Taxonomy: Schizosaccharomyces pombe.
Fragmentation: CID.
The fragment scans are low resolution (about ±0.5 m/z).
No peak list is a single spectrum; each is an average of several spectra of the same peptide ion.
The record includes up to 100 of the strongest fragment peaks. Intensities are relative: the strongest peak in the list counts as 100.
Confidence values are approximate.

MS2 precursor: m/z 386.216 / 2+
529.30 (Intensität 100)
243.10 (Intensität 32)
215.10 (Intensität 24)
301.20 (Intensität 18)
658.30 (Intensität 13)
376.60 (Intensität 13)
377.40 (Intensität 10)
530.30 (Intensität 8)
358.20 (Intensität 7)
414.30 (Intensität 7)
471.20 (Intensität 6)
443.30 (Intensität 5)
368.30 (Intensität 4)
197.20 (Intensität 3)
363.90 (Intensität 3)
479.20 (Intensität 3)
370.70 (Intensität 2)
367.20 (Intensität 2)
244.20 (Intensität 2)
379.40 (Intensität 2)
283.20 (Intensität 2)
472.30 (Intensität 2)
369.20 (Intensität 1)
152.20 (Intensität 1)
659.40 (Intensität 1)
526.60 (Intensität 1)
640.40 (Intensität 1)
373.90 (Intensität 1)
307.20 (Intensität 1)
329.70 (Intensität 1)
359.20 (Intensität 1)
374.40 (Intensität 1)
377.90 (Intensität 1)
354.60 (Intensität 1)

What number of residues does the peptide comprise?
7 residues long.

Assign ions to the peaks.
301.20 (y3), 414.30 (y4), 529.30 (y5), 658.30 (y6), 243.10 (b2), 358.20 (b3), 471.20 (b4), 215.10 (a2), 443.30 (a4), 359.20 (b3+i), 472.30 (b4+i), 530.30 (y5+i), 659.40 (y6+i)

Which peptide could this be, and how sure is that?
LEDIPGK
Posterior probability: 98%

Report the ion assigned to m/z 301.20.
m/z 301.20 is assigned as y3, that is, the last 3 residues (PGK), charge 1+.

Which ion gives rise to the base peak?
At m/z 529.30: y5, corresponding to the last 5 residues (DIPGK), charge 1+.

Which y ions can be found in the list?
y3, y4, y5 and y6.

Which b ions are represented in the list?
b2, b3 and b4.